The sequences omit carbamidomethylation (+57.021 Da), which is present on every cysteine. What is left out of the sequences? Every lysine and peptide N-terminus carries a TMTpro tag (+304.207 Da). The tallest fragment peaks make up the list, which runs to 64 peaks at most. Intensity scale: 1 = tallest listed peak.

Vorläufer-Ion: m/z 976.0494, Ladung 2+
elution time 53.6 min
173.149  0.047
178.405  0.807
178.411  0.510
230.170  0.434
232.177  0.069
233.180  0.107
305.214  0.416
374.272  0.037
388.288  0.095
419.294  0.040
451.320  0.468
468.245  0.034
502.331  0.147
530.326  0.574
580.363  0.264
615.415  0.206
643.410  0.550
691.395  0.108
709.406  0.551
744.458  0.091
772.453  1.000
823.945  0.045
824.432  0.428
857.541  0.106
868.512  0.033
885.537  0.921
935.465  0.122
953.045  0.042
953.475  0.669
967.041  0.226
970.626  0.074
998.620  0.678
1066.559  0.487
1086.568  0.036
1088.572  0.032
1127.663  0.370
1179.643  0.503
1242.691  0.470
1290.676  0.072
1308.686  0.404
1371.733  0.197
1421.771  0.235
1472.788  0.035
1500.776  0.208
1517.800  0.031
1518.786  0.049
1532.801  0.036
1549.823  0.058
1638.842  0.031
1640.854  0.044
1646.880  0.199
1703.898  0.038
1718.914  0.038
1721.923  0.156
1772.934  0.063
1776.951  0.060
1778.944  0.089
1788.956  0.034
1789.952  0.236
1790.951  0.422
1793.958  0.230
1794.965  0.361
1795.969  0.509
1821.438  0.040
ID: PQLELIEDEEK
Assignment confidence: very strong, 99%
Competing matches: none found
Modifications: only the fixed ones; Precursor mass error: +1.8 ppm; Backbone bonds with an ion: 10 of 10; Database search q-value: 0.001; Source protein: Microtubule-associated protein 1B (MAP1B, P46821); Location: 856-866; Taxon: Homo sapiens
Annotation:
173.149  0.047 ?
178.405  0.807 ?
178.411  0.510 ?
230.170  0.434 ?
232.177  0.069 ?
233.180  0.107 ?
305.214  0.416 tag ion
374.272  0.037 a1
388.288  0.095 ?
419.294  0.040 ?
451.320  0.468 y1
468.245  0.034 ?
502.331  0.147 a2
530.326  0.574 b2
580.363  0.264 y2
615.415  0.206 a3
643.410  0.550 b3
691.395  0.108 y3-H2O
709.406  0.551 y3
744.458  0.091 a4
772.453  1.000 b4
823.945  0.045 ?
824.432  0.428 y4
857.541  0.106 a5
868.512  0.033 b5-NH3
885.537  0.921 b5
935.465  0.122 y5-H2O
953.045  0.042 ?
953.475  0.669 y5
967.041  0.226 precursor-H2O++
970.626  0.074 a6
998.620  0.678 b6
1066.559  0.487 y6
1086.568  0.036 ?
1088.572  0.032 ?
1127.663  0.370 b7
1179.643  0.503 y7
1242.691  0.470 b8
1290.676  0.072 y8-H2O
1308.686  0.404 y8
1371.733  0.197 b9
1421.771  0.235 y9
1472.788  0.035 a10
1500.776  0.208 b10
1517.800  0.031 ?
1518.786  0.049 ?
1532.801  0.036 y10-NH3
1549.823  0.058 y10
1638.842  0.031 ?
1640.854  0.044 ?
1646.880  0.199 ?
1703.898  0.038 ?
1718.914  0.038 ?
1721.923  0.156 ?
1772.934  0.063 ?
1776.951  0.060 ?
1778.944  0.089 ?
1788.956  0.034 ?
1789.952  0.236 ?
1790.951  0.422 ?
1793.958  0.230 ?
1794.965  0.361 ?
1795.969  0.509 ?
1821.438  0.040 ?

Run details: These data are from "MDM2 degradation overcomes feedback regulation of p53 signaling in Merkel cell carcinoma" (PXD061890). In terms of species, the sample is from Homo sapiens. Protein digestion was performed with trypsin. Note that the data were acquired on Orbitrap Fusion Lumos with HCD fragmentation.